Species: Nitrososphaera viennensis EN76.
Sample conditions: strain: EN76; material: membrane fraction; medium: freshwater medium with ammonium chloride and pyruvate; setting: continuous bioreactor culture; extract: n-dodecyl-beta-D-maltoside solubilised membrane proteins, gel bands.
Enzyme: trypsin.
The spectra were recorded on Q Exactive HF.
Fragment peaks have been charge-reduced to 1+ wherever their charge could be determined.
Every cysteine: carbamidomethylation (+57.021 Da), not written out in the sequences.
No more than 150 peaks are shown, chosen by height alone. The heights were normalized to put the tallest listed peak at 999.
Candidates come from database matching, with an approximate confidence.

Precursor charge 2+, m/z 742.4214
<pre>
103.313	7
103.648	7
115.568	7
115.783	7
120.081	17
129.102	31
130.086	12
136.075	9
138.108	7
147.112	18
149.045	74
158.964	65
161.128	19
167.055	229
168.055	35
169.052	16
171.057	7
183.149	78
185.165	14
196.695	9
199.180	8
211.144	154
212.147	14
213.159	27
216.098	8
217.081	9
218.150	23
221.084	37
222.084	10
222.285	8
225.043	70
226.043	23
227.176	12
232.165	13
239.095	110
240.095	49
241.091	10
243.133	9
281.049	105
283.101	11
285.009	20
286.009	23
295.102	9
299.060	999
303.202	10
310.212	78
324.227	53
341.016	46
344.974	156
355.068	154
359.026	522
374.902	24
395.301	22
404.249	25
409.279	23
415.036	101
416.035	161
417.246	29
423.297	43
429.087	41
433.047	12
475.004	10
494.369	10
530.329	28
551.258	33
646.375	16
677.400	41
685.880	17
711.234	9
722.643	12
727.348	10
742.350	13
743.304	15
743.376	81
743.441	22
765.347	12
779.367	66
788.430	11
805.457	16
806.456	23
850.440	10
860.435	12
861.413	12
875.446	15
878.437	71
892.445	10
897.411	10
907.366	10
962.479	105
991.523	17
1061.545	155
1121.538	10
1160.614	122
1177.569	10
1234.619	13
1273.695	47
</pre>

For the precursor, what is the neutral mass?
1482.828 Da = 2 × (m/z − 1.00728).

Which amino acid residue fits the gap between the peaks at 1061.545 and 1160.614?
Here the gap is 99.069, a match for valine (V) with its residue mass of 99.068.

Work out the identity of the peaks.
- y1+ +K, 147.112
- y2+ +A, 218.150
- y4+ +SV, 404.249
- y6+ +IE, 646.375
- y8+ +ND, 875.446
- y9+ +S, 962.479
- y10+ +V, 1061.545
- y11+ +V, 1160.614
- y12+ +I, 1273.695
- y13++ +P, 685.880
- b2+ +LP, 211.144
- b3+ +I, 324.227
- b4+ +V, 423.297
- y1-H2O+, 129.102
- y1-NH3+, 130.086
- a2+, 183.149
- a4+, 395.301
- b2+ isotope, 212.147

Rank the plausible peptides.
LPIVVSNDIESVAK
P(correct): 0.99